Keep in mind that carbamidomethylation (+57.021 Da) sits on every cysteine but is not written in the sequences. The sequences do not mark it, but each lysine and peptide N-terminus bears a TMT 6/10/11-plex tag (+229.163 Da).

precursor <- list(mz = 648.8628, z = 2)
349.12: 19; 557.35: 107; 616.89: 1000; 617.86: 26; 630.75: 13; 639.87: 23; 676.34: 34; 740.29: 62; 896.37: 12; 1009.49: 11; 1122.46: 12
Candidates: none found

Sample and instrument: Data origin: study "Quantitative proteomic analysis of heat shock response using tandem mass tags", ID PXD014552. Sample origin: Saccharomyces cerevisiae. Yeast proteome changes during the heat shock response were quantified with TMT 2-plex labelling to assess the precision of peptide-level quantitation using multinotch MS3. Each labelled mix combines two conditions, was fractionated by basic-pH reversed-phase chromatography, and was analysed as a series of fractions; three such experiments were run. Fragment masses are of low resolution, good to about 0.5 m/z.